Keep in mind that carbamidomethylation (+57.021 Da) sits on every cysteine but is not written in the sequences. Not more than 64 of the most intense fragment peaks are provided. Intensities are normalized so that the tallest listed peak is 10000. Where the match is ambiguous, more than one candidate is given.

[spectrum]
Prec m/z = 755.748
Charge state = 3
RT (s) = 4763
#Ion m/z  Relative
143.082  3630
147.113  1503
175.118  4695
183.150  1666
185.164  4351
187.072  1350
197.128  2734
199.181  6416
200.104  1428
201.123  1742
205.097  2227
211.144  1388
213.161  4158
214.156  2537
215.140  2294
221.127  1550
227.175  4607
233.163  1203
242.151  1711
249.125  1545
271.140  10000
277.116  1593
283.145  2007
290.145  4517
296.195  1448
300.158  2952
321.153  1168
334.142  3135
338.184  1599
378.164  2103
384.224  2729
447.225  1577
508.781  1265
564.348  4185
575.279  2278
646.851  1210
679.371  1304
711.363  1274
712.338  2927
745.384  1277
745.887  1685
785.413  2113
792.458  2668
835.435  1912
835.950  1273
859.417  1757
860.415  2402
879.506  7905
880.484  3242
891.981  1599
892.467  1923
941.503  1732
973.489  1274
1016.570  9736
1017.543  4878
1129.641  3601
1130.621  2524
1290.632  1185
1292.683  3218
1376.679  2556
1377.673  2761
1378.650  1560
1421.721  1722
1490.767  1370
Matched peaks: 175.118: y1, 338.184: y2, 564.348: y4, 679.371: y5, 792.458: y6, 879.506: y7, 1016.570: y8, 508.781: y8++, 1129.641: y9, 1292.683: y10, 646.851: y10++, 1421.721: y11, 711.363: y11++, 835.435: y13++, 891.981: y14++, 941.503: y15++, 143.082: b2, 271.140: b3, 384.224: b4, 321.153: y2-NH3, 785.413: b14-NH3++, 185.164: int IV-CO, 197.128: int LT-H2O, 199.181: int LI-CO, 200.104: int AQ, 201.123: int SL, 213.161: int IV, 214.156: int QI-CO, 215.140: int LT, 221.127: int TF-CO, 227.175: int LI, 242.151: int QI, 249.125: int TF, 277.116: int FE, 378.164: int TFE
Potential peptides:
  AAQIVLTFEYLHSLDLIYR [99%]
Mods: none; Monoisotopic mass: 2264.2205 Da; Backbone bonds with an ion: 15 of 18; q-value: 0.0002; Neutral mass: 2264.222 Da; Specificity: one end was not made by the enzyme; Order not fixed by the main ion series: T7-F8

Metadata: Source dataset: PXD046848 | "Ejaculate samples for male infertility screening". Derived from Homo sapiens. Proteins were cut into peptides with trypsin. Data acquired on Q Exactive HF.